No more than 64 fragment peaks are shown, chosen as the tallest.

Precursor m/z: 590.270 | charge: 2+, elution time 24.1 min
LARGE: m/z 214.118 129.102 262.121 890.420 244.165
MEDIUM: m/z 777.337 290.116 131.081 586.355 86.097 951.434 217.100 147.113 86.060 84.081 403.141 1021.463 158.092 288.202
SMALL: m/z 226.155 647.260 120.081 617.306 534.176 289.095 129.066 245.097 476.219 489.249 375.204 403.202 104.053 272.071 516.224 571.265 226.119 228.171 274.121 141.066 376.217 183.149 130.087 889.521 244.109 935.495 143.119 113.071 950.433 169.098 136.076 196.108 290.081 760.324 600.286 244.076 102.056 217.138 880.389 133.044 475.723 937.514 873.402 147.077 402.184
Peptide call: [+57.0215]-TMIC[+57.0215]QNMPK, 0.80
Fragment matches: y1 (147.113), y2 (244.165), y3 (375.204), y4 (489.249), y5 (617.306), y6 (777.337), y7 (890.420), y8 (1021.463), b2 (290.116), b3 (403.202), y1-H2O (129.102), y1-NH3 (130.087), y2-H2O (226.155), y5-NH3 (600.286), y7-NH3 (873.402), a1 (131.081), a2 (262.121), internal IC[+57.0215] (274.121), internal C[+57.0215]Q (289.095), internal C[+57.0215]QN (403.141), internal IC[+57.0215]QN (516.224), internal C[+57.0215]QNM (534.176), imm. K-NH3 (84.081), imm. L/I (86.097), imm. M (104.053), imm. C(cam) (133.044)

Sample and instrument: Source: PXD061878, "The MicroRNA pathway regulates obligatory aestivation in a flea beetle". This one is from Psylliodes chrysocephalus. Experimental condition: material: whole body, adult females (pool of 4). Proteins were proteolysed with trypsin. Instrument: Q Exactive (fragmentation by HCD).